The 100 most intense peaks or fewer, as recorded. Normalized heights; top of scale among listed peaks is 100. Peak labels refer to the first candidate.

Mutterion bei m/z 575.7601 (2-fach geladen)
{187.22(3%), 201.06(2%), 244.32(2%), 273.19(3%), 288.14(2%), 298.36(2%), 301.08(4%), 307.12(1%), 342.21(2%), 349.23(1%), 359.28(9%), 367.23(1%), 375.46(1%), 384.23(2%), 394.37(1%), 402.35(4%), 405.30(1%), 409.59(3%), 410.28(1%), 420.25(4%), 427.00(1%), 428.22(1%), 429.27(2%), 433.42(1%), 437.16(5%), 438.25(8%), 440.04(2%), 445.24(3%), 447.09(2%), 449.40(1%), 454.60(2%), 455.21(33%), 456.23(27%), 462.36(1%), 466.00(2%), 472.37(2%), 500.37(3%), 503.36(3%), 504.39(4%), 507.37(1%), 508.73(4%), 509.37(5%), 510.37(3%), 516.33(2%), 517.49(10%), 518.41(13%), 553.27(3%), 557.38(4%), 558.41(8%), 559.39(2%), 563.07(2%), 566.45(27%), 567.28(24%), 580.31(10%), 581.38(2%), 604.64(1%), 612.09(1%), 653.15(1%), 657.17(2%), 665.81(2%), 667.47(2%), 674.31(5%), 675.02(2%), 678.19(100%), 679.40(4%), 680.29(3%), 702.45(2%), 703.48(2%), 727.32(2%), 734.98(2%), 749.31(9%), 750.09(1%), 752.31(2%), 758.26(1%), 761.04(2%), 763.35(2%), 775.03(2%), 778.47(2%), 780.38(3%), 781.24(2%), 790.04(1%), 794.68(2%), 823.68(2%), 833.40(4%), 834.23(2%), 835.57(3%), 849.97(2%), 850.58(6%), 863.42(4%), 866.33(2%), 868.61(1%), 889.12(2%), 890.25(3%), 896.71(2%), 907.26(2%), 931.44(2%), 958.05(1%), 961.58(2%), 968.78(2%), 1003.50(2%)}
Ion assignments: y2 187.22 | y3 244.32 | y4 301.08 | y7 678.19 | y8 749.31 | y9 863.42 | b4 402.35 | b8 850.58 | y7-H3PO4 580.31 | b5-H2O 455.21 | b6-NH3 553.27 | b8-NH3 833.40 | b9-NH3 890.25 | b10-H3PO4 866.33 | a5 445.24 | prec-H2O²⁺ 566.45 | y7-H3PO4 M+1 581.38 | b8-NH3 M+1 834.23
Interpretation: SLSNAPS[Phospho]LGGPA (confidence 0.99)
Modified residues: phosphorylation on S7; Calculated mass: 1149.5067 Da; Precursor mass error: -0.9 ppm; Share of listed intensity explained: 47%; Measured neutral mass: 1149.506 Da

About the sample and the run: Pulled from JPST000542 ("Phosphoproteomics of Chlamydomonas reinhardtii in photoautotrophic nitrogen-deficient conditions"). Experimental condition: organism: Chlamydomonas reinhardtii; material: cells; genotype: wild type; medium: photoautotrophic, nitrogen-deficient, air with 5% CO2. Protease: trypsin. Measured on LTQ Orbitrap. MS2 resolution: low (0.5 m/z tolerance).